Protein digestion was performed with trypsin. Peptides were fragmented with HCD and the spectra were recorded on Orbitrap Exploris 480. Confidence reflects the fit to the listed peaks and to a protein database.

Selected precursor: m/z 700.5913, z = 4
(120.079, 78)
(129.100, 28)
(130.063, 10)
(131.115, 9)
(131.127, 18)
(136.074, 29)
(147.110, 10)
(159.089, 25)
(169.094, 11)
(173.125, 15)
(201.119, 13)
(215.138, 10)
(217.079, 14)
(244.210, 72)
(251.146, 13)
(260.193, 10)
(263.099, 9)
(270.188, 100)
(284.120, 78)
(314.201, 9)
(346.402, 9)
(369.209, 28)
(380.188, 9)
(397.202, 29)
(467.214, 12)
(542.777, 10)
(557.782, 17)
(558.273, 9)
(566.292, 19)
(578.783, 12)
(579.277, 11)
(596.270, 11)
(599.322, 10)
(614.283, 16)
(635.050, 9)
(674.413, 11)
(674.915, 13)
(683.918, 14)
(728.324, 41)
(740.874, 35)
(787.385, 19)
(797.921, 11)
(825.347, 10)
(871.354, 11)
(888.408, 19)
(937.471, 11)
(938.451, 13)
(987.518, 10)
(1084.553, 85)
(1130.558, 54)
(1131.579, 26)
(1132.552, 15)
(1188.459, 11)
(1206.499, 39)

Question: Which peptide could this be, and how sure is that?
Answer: HLESFNFDSEIPADLPVTSSSHELK - 99%

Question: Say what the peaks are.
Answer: 120.079 is immonium F | 129.100 is y1-H2O | 147.110 is y1 | 251.146 is b2 | 260.193 is y2 | 284.120 is int(PAD) | 380.188 is b3 | 397.202 is int(IPAD) | 467.214 is b4 | 542.777 is y10^2 | 596.270 is b5-H2O | 599.322 is y11^2 | 614.283 is b5 | 728.324 is b6 | 740.874 is y14^2 | 787.385 is y7 | 1084.553 is y10 | 1206.499 is b10